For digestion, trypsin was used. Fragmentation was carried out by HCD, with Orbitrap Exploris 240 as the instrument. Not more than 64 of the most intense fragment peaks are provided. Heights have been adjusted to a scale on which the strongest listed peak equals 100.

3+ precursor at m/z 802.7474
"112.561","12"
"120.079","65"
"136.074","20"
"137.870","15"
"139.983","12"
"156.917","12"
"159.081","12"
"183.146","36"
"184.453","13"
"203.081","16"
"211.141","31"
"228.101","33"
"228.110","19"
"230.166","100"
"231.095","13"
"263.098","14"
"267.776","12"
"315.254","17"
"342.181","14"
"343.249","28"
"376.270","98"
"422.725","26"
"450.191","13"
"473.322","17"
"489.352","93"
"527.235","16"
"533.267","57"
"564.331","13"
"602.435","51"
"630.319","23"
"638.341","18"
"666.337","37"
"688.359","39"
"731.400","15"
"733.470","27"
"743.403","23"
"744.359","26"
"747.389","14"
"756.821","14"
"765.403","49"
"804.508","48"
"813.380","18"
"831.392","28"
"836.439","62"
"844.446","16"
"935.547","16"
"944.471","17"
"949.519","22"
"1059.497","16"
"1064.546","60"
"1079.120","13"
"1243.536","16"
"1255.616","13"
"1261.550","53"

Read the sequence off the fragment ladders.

The precursor, m/z 802.7474 with charge state 3+, has neutral mass 2405.220 Da.

y series, read from the C-terminus, starting from water plus a proton (19.018):
y1 376.270: +357.252 = K(+229.16)
y2 489.352: +113.082 = L/I
y3 602.435: +113.083 = L/I
y4 733.470: +131.035 = M
y5 804.508: +71.038 = A
y6 935.547: +131.039 = M
From the last y ion up to MH+: 1470.68 = an open gap

The b series is read from the N-terminus and starts from a proton (1.007):
b 533.267: +532.260 = an open gap
b 630.319: +97.052 = P
b 744.359: +114.040 = N
b 831.392: +87.033 = S
b 944.471: +113.079 = L/I
b 1059.497: +115.026 = D
b 1261.550: +202.053 = maybe D + S; order not shown

b 1261.550 plus y 935.547 differs from the neutral mass plus two protons by 210.14 = maybe L/I + P; order not shown

Partial sequence: [532.260]PNSLD[202.053][210.14]MAMLLK[TMT6plex]. L = Leu or Ile.

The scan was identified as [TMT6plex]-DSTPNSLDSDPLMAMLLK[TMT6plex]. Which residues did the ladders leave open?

- [TMT6plex]-DST: calculated 532.270, observed 532.260
- SD: calculated 202.059, observed 202.053
- PL: calculated 210.137, observed 210.14
Calculated mass 2405.259 Da; observed 2405.220 Da.

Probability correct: 0.99
Labelled peaks: {"tag ion": 230.166, "int. PLM": 342.181, "y1": 376.270, "y2": 489.352, "int. PNSLD": 527.235, "b3": 533.267, "y3": 602.435, "b4": 630.319, "y4": 733.470, "b5": 744.359, "y5": 804.508, "b6-H2O": 813.380, "b6": 831.392, "y6": 935.547, "b7": 944.471, "b8": 1059.497, "b10-H2O": 1243.536, "b10": 1261.550}